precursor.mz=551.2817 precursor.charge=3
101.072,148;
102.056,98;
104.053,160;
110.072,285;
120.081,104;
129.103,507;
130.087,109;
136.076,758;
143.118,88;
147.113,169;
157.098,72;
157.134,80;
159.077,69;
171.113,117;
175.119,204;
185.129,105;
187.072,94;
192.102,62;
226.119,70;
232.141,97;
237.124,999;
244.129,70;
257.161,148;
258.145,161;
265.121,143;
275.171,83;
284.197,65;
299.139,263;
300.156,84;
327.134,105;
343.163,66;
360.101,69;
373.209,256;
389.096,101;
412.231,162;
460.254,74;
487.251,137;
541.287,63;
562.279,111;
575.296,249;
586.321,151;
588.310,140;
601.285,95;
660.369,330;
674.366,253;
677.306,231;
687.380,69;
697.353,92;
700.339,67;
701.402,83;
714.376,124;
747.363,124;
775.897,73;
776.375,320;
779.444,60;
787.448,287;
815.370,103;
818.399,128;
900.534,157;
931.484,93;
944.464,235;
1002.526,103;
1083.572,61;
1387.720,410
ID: TYDEDKLLVYHQK
Confidence in the match: near certain, 99%
Molecular formula: C75H114N18O24
Share of listed intensity explained: 50%
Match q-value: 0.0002
Species: Trypanosoma brucei
Observed mass: 1650.823 Da
Assigned peaks: 147.113 (y1) | 275.171 (y2) | 412.231 (y3) | 575.296 (y4) | 674.366 (y5) | 787.448 (y6) | 900.534 (y7) | 1387.720 (y11) | 775.897 (y12 2+) | 265.121 (b2) | 129.103 (y1-H2O) | 130.087 (y1-NH3) | 257.161 (y2-H2O) | 258.145 (y2-NH3) | 237.124 (a2) | 244.129 (internal DK) | 101.072 (immonium Q) | 102.056 (immonium E) | 110.072 (immonium H) | 136.076 (immonium Y)

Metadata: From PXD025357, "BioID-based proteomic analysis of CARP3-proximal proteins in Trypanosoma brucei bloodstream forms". Organism(s): Trypanosoma brucei. Sample conditions: material: cells; time: bloodstream form. Cleaved with trypsin. The mass spectrometer used for acquisition was Q Exactive. Peaks come from MaxQuant's processed lists, in which most multiply charged fragments are given as 1+.